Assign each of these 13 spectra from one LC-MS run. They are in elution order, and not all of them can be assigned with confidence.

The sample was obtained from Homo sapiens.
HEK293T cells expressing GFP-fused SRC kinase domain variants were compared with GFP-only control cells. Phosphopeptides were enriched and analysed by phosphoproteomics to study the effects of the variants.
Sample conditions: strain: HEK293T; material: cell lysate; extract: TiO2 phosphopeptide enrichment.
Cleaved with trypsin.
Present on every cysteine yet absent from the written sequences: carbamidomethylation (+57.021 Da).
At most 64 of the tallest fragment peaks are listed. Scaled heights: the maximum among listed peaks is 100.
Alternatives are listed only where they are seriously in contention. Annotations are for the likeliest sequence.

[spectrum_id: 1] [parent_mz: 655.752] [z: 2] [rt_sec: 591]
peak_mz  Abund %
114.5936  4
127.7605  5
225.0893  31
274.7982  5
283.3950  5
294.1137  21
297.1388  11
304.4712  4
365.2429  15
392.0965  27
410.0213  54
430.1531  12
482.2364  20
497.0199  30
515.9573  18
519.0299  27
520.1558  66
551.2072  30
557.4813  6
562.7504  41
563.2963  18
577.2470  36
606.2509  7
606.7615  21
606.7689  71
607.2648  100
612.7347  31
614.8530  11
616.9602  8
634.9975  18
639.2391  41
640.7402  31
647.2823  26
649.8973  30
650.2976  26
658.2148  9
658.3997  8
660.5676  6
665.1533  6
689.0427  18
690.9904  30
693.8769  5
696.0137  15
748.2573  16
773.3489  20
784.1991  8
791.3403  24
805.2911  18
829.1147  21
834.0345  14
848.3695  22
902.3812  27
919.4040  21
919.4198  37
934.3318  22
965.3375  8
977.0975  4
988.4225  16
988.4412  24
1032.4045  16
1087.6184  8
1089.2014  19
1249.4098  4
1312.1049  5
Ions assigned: y7 (791.34) | y8 (848.37) | y9 (919.40) | b3 (392.10) | b5 (520.16) | b7 (748.26) | b8 (805.29) | b9 (934.33) | y7-H2O (773.35) | y9-NH3 (902.38) | y10-H2O (988.44) | b7-H3PO4 (650.30) | precursor-H3PO4++ (606.77) | precursor-H3PO4++ iso1 (607.26)
Sequence: S(ph)HSAGEVGEDSR
Match probability: 60%
Close rivals: SHS(ph)AGEVGEDSR (40%)
The doubt is over which residue is modified.

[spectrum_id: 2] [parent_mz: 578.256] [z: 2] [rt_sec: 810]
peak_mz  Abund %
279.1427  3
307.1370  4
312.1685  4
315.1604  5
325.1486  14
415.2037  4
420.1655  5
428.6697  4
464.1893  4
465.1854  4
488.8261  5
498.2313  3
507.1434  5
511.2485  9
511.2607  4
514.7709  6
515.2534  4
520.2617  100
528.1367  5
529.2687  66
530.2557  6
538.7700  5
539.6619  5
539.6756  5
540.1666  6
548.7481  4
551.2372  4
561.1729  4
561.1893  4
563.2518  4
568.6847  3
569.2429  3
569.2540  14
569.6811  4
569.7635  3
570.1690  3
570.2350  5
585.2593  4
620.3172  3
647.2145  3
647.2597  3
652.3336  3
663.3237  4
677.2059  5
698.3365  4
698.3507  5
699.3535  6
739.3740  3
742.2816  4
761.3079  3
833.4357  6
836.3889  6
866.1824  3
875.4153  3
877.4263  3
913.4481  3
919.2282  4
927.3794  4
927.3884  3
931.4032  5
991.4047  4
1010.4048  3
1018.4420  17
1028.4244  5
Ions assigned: y9 (931.40) | y10 (1018.44) | b5 (498.23) | b6 (585.26) | b7 (698.35) | y9-H3PO4 (833.44) | b10-H2O (991.40) | precursor-H3PO4++ (529.27) | precursor-H2O++ (569.25)
Sequence: HSSSVSLSS(ph)GK
Match probability: 50%
Close rivals: HSSSVSLS(ph)SGK (45%)
The doubt is over which residue is modified.

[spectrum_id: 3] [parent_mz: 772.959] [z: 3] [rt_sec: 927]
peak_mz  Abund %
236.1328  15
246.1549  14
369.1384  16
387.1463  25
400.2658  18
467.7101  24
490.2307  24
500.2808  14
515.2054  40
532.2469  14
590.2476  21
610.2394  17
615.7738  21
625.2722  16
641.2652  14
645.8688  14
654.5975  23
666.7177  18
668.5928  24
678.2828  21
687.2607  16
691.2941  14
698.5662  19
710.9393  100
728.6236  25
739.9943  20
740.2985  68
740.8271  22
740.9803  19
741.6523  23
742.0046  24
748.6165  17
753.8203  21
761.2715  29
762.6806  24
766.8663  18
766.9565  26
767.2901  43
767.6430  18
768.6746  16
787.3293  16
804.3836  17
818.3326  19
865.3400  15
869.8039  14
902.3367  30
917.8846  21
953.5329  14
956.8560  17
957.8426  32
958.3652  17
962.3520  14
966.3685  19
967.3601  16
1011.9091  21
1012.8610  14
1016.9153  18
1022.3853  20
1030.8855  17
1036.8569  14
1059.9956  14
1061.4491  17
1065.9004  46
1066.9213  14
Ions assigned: y2 (246.15) | y4 (490.23) | y7 (804.38) | y13++ (753.82) | y14++ (818.33) | y17+++ (687.26) | y18++ (1065.90) | y18+++ (710.94) | b4 (387.15) | b5 (515.21) | y11-H2O++ (615.77) | y16-H2O++ (956.86) | y18-H3PO4++ (1016.92) | b4-H2O (369.14) | b15-H2O++ (869.80) | b16-H3PO4++ (865.34) | precursor-H3PO4+++ (740.30) | precursor-H2O+++ (766.96) | precursor-NH3+++ (767.29)
Sequence: GEAEQS(ph)EEEADEEDKAEDAR
Match probability: 90%
Chemical formula: C86H134N25O48P; Backbone bonds with an ion: 9 of 19; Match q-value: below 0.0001

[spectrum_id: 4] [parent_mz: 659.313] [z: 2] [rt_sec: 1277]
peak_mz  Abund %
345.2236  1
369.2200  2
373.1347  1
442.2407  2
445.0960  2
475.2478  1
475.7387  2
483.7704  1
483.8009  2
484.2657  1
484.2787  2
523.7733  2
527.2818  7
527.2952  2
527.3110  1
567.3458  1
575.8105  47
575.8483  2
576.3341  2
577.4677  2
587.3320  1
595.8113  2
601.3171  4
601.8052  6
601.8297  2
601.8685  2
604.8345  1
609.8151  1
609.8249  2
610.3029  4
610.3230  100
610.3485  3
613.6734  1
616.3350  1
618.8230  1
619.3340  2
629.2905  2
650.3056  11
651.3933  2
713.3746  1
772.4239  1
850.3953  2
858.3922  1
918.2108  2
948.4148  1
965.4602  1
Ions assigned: y5 (616.34) | y6 (713.37) | y8++ (483.77) | y9++ (527.28) | y10++ (575.81) | y4-H2O (484.27) | y8-NH3++ (475.25) | precursor-H3PO4++ (610.32) | precursor-H2O++ (650.31)
Sequence: S(ph)PSPRPNMPVR
Match probability: 85%
Close rivals: something unlisted (15%)
Chemical formula: C52H89N18O18PS; Backbone bonds with an ion: 5 of 10; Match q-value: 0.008

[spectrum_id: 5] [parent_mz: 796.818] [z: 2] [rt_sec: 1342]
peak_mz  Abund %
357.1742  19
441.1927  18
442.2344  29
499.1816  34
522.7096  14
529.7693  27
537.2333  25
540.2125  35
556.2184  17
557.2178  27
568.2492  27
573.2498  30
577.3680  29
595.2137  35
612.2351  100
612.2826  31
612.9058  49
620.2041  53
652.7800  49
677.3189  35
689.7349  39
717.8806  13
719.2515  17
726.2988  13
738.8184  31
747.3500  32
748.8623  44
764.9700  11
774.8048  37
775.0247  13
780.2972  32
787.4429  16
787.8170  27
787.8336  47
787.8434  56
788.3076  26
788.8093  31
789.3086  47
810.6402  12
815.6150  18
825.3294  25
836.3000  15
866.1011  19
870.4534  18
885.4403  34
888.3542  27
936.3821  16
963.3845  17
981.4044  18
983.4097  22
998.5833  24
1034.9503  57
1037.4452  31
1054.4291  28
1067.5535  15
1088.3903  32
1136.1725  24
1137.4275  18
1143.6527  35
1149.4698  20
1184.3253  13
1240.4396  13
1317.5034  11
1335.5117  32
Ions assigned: y5 (612.24) | y11 (1335.51) | b3 (357.17) | b5 (573.25) | b8 (981.40) | y5-NH3 (595.21) | y6-H3PO4 (677.32) | y9-H3PO4 (1037.45) | y11-H2O (1317.50) | b4-NH3 (441.19) | b5-NH3 (556.22) | b8-H2O (963.38) | precursor-H2O++ (787.82) | precursor-NH3++ (788.31) | precursor-NH3++ iso1 (788.81) | precursor-NH3++ iso2 (789.31)
Sequence: QEVTDMNYPS(ph)NKS
Match probability: 70%
Close rivals: QEVTDMNYPSNKS(ph) (25%)
The doubt is over which residue is modified.

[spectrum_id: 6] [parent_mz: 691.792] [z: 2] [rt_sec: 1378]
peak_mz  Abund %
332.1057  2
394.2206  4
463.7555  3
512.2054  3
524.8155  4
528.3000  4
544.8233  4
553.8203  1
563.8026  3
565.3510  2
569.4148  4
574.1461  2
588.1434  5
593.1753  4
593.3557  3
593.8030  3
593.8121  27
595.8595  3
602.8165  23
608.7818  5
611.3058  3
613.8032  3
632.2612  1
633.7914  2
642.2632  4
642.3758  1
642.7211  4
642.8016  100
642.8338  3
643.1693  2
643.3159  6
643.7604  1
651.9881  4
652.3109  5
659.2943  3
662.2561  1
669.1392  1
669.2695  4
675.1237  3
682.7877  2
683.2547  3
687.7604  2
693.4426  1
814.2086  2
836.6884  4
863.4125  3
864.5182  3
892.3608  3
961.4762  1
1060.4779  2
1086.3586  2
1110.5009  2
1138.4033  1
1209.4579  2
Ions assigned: b3 (332.11) | b6 (632.26) | precursor-H2O++ (682.79)
Sequence: ESDAQTCEVESK
Match probability: 60%
Close rivals: something unlisted (40%)

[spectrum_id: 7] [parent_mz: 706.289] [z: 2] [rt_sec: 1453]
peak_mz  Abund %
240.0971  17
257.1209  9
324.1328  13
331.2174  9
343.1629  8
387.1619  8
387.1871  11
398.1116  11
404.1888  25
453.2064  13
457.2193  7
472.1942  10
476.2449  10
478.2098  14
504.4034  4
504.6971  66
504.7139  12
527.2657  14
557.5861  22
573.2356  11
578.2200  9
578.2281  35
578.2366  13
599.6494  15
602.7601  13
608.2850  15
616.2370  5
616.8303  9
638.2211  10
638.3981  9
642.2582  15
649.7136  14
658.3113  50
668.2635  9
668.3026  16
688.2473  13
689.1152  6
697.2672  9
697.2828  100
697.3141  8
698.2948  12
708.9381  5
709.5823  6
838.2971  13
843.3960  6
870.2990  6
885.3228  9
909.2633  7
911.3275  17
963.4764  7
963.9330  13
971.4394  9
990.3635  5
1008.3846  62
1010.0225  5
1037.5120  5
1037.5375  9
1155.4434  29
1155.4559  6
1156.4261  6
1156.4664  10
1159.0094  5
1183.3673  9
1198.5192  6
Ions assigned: y3 (453.21) | y6 (668.30) | y7 (911.33) | y8 (1008.38) | y8++ (504.70) | y9 (1155.46) | y9++ (578.23) | y10++ (642.26) | b2 (257.12) | b3 (404.19) | y8-H2O (990.36) | b2-NH3 (240.10) | b3-NH3 (387.16) | precursor-H2O++ (697.28) | int(PY(ph)G) (398.11)
Sequence: QQFPY(ph)GASYDR
Match probability: 99%
Chemical formula: C60H83N16O22P; Backbone bonds with an ion: 6 of 10; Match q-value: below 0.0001

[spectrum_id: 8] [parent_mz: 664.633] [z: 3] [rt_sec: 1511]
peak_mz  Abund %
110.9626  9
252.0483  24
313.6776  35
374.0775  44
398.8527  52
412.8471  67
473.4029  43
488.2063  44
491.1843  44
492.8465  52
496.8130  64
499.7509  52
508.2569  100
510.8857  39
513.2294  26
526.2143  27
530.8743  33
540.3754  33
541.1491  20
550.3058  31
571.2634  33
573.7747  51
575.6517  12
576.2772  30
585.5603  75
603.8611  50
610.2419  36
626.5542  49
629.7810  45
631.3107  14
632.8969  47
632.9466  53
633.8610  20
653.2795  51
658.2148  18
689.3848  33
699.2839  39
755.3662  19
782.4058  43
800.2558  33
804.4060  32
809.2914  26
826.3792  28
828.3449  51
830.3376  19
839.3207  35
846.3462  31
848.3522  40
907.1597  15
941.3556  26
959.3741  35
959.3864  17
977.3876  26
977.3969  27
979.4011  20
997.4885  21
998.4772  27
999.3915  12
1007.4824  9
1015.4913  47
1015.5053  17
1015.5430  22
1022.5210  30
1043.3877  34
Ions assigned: y6 (689.38) | y7 (804.41) | y9 (1015.51) | y9++ (508.26) | y10++ (573.77) | b7 (846.35) | b8 (977.39) | y9-H2O (997.49) | y9-NH3 (998.48) | y11-NH3++ (629.78) | b7-H2O (828.34) | b8-H2O (959.37) | int(TEEM) (491.18) | int(PNDSV) (513.23)
Sequence: ENDKTEEMPNDSVLENK
Match probability: 90%
Chemical formula: C80H130N22O35S; Backbone bonds with an ion: 4 of 16; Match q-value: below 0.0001

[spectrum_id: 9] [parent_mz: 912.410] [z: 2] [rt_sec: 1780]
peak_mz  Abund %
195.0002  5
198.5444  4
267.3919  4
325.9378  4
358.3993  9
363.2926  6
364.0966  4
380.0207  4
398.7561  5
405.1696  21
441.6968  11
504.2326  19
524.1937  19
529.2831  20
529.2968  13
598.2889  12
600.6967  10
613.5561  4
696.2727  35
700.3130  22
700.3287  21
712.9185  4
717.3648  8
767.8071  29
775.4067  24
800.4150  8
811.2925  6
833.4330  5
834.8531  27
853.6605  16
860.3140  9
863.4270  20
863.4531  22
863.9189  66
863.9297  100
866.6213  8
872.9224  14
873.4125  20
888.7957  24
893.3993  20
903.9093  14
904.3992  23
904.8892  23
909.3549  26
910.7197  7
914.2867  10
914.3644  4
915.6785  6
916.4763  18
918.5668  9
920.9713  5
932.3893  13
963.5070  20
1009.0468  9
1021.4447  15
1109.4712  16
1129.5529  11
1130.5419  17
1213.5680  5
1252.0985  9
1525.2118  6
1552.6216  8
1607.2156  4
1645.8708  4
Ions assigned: y8 (916.48) | b5 (529.28) | b6 (696.27) | b9 (1021.44) | b14 (1552.62) | b6-H3PO4 (598.29) | b14-H2O++ (767.81) | precursor-H3PO4++ (863.43) | precursor-NH3++ (903.91)
Sequence: DSGRLS(ph)PDLSVCGQPR
Match probability: 80%
Close rivals: DS(ph)GRLSPDLSVCGQPR (5%)
The doubt is over which residue is modified.

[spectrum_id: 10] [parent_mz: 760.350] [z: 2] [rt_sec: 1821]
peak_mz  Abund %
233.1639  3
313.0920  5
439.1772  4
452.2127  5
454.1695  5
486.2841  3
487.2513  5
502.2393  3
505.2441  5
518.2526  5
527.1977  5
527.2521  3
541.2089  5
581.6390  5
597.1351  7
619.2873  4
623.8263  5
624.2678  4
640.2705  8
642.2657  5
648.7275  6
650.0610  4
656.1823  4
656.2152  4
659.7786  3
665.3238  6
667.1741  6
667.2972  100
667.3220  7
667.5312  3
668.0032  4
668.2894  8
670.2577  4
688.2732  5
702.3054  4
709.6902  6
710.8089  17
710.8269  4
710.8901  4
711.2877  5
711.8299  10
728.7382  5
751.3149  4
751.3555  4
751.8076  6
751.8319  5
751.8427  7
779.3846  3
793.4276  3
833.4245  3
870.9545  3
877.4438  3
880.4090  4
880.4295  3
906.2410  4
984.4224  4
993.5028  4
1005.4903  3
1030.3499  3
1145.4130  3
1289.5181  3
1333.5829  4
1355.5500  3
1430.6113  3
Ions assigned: y4 (518.25) | y5 (665.32) | y7 (880.41) | y8 (993.50) | y10 (1333.58) | y10++ (667.30) | y11++ (710.81) | b4 (527.20) | b5 (640.27) | y11-NH3++ (702.31) | b8-H2O (984.42) | b11-H2O (1355.55) | precursor-NH3++ (751.83) | int(PY(ph)L) (454.17)
Sequence: VSPY(ph)LSQFQQDK
Match probability: 99%
Chemical formula: C65H99N16O24P; Backbone bonds with an ion: 6 of 11; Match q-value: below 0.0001

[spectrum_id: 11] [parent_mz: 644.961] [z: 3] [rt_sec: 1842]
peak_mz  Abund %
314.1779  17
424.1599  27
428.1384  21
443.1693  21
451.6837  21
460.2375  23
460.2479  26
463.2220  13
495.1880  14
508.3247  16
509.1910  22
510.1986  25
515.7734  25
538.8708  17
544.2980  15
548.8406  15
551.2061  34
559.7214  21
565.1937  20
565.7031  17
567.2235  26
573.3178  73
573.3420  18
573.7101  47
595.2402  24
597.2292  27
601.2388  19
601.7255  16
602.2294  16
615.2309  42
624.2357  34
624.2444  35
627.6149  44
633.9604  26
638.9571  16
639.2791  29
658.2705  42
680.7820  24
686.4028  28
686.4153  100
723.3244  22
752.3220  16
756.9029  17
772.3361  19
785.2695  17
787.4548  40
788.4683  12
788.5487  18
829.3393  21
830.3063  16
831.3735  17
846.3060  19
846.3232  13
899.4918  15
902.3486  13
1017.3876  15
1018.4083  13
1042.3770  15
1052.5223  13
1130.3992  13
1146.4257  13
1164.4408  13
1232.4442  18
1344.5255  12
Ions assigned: y4 (460.24) | y5 (573.32) | y6 (686.40) | y7 (787.45) | y9++ (515.77) | y12++ (723.32) | b6 (846.32) | b8 (1017.39) | b8++ (509.19) | b9 (1146.43) | b9++ (573.71) | b10++ (624.24) | b11++ (680.78) | b7-H2O++ (443.17) | b9-NH3++ (565.19) | b10-H2O++ (615.23) | b13-NH3++ (772.34) | precursor-H2O+++ (638.96) | precursor-NH3+++ (639.28)
Sequence: FRSPY(ph)DGNETLLSPEK
Match probability: 98%
Chemical formula: C82H126N21O31P; Backbone bonds with an ion: 8 of 15; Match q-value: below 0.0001

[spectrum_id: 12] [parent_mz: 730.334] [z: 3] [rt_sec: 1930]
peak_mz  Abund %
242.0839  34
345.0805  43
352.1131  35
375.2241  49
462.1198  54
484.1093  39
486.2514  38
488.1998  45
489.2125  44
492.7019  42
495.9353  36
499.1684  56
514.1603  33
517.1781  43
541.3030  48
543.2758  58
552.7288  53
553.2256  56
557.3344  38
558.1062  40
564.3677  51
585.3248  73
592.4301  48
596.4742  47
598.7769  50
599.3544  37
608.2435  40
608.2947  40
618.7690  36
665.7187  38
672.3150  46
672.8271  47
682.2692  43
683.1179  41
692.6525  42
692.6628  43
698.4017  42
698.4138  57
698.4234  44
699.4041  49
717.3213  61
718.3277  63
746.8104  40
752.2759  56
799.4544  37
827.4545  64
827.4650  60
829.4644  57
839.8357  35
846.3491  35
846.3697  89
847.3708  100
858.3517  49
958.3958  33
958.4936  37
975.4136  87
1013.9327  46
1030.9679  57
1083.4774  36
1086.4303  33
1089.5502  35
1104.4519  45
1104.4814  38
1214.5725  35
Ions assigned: y3 (375.22) | y5 (717.32) | y6 (846.37) | y7 (975.41) | y7++ (488.20) | y8 (1104.45) | y8++ (552.73) | b4 (486.25) | b5 (585.32) | b6 (698.41) | b7 (827.45) | b9++ (543.28) | b10 (1214.57) | b11++ (672.32) | b13++ (858.35) | y7-NH3 (958.40) | y8-H2O (1086.43) | y9-H2O++ (608.24) | b10-H2O++ (598.78) | a7 (799.45) | int(EEEE) (517.18) | y8++ iso1 (553.23)
Sequence: KVEEVLEEEEEEY(ph)VVEK
Match probability: 99%
Chemical formula: C92H146N19O40P; Backbone bonds with an ion: 10 of 16; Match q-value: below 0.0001

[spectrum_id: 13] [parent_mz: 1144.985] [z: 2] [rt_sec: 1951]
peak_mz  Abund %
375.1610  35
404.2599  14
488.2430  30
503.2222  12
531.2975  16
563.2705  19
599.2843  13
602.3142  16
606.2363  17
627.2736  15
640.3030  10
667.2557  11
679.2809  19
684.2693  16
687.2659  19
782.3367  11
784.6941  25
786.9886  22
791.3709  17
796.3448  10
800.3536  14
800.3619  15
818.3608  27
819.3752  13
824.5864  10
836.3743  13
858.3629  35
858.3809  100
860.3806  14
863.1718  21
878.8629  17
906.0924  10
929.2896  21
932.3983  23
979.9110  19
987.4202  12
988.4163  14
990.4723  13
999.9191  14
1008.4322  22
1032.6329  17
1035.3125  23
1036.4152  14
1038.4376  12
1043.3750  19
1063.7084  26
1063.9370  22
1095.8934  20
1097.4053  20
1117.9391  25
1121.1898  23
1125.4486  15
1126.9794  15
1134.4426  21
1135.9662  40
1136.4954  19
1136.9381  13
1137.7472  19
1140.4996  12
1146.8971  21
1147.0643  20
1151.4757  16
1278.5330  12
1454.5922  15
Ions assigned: y7 (858.38) | y8 (987.42) | y18++ (1008.43) | b3 (375.16) | b8 (836.37) | b10 (1038.44) | y18-NH3++ (999.92) | b8-H2O (818.36) | precursor-H2O++ (1135.97) | y8 iso1 (988.42)
Sequence: SWTSSSSLSDTYEPNY(ph)GTVK
Match probability: 80%
Close rivals: SWTSSSSLSDTYEPNYGT(ph)VK (10%)
The doubt is over which residue is modified.